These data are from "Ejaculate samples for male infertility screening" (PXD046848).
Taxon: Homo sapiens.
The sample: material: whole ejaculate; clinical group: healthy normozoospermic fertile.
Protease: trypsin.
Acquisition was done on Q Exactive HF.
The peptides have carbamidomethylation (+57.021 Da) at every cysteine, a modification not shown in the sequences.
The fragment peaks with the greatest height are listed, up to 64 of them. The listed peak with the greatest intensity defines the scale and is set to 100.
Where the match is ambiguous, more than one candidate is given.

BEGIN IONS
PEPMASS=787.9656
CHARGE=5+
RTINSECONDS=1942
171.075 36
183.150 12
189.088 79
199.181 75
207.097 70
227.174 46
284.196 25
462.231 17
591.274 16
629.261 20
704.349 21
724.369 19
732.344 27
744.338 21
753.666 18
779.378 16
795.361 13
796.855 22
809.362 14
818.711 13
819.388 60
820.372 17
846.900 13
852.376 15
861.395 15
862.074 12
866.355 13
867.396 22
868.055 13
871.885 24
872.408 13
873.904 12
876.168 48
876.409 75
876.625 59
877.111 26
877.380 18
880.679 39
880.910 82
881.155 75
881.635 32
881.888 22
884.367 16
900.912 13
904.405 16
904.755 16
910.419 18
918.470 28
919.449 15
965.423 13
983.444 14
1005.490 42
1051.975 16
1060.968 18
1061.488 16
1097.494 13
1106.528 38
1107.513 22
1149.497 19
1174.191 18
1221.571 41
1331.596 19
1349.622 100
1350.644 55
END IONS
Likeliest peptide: ESSESHNIVITEHEVAQDDHLTQQYNEDRNPIST
Match confidence: 60%
Also possible: another sequence or form - 40%
Observed mass: 3934.792 Da
Peak annotations:
ion	m/z
a2+	189.088
y2+	207.097
b13++	732.344
b14++	796.855
b8-H2O+	866.355
b23+++	867.396
b8+	884.367
b9-H2O+	965.423
b9+	983.444
b19-H2O++	1051.975
b19++	1060.968